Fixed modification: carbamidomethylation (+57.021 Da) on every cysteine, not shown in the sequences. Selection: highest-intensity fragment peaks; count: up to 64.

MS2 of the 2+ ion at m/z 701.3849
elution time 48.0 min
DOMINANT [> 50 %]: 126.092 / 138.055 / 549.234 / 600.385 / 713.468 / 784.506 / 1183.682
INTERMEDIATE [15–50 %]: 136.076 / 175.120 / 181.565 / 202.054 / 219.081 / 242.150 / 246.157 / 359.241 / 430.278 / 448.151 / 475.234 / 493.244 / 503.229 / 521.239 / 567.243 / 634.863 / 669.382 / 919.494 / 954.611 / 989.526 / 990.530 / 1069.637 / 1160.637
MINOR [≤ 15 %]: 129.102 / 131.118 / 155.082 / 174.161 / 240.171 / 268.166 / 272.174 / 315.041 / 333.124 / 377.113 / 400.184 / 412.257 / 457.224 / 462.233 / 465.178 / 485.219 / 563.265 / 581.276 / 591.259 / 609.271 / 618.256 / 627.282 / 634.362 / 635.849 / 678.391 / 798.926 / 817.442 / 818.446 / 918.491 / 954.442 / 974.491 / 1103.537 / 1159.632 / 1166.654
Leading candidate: AM(ox)NDK(ac)ALK(ac)ALAR [90%]
Chemical formula: C59H104N18O19S
Precursor mass error: +7.6 ppm
Protein: Nucleolar protein 4 (NOP4, P37838)
Taxon: Saccharomyces cerevisiae
Neutral mass: 1400.755 Da
Stretches of unproven order: A1-M2
Fragment ions:
126.092	imm K(ac)-NH3
155.082	b2-CH4SO
175.120	y1
219.081	b2
246.157	y2
333.124	b3
359.241	y3
377.113	int(M(ox)ND)
400.184	int(NDK(ac))
430.278	y4
448.151	b4
600.385	y5
618.256	b5
669.382	precursor-CH4SO++
713.468	y6
784.506	y7
954.611	y8
1069.637	y9
1166.654	y10-NH3
1183.682	y10

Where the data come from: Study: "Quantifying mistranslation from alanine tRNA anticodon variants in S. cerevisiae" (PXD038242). Organism: Saccharomyces cerevisiae. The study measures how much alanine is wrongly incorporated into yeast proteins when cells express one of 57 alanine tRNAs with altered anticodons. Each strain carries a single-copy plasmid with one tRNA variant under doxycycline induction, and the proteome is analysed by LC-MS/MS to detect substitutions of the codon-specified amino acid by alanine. Sample conditions: material: cells; medium: medium lacking leucine and uracil. Proteins were cut into peptides with trypsin. Instrument and fragmentation method: Orbitrap Eclipse, HCD.